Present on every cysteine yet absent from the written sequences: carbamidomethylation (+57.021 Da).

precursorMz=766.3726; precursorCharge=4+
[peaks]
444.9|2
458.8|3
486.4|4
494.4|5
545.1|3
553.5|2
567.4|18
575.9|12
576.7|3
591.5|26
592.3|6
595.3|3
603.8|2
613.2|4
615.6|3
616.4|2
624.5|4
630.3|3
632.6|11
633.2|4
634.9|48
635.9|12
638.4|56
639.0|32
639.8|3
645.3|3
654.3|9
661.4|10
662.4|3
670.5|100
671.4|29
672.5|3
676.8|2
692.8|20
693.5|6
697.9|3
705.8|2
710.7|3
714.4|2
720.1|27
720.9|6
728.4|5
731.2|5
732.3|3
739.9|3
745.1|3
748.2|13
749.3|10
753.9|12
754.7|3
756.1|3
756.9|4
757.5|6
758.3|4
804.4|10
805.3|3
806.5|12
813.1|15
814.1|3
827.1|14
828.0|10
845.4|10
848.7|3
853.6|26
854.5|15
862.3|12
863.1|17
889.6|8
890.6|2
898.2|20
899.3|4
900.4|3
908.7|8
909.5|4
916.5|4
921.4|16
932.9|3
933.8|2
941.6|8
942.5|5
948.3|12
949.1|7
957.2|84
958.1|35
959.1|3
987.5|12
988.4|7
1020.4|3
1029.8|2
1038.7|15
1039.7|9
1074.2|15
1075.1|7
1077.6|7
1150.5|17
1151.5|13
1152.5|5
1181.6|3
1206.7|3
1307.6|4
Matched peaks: 486.4: y4, 567.4: y5-H2O, 575.9: b10(2+), 591.5: y10(2+), 634.9: y11(2+), 638.4: y17(3+), 670.5: y12(2+), 692.8: y18(3+), 720.1: y13(2+), 748.2: b6, 813.1: b14(2+), 827.1: y15(2+), 845.4: b7, 853.6: b15-H2O(2+), 862.3: b15(2+), 898.2: b16(2+), 916.5: b8, 941.6: b17(2+), 957.2: y17(2+), 987.5: b9, 988.4: b9+i, 1038.7: y18(2+), 1074.2: y19(2+), 1150.5: b10, 1151.5: b10+i, 1181.6: y10
Candidates: {"DKEFNNPAAYPYLTVASPSCHDVTPLR": "99%"}
Theoretical neutral mass: 3061.4604 Da
Mass error: +0.3 ppm
Bond coverage: 11 of 26
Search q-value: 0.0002
From protein: 4-alpha-glucanotransferase (CHLRE_02g095126v5, A0A2K3E1T5)
Location: 798-824

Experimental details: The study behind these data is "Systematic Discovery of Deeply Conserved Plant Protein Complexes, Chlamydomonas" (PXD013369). Sample source (organism): Chlamydomonas reinhardtii. Conditions of this sample: run type: fraction series; strain: UTEX 2337 (cell wall-less); material: whole cells; extract: nuclear extract (CelLytic PN kit); method: size exclusion fractionation (BioSep-SEC-s4000), Orbitrap Fusion; fraction: 14. Proteins were cut into peptides with trypsin. Expect fragment mass errors of up to 0.5 m/z.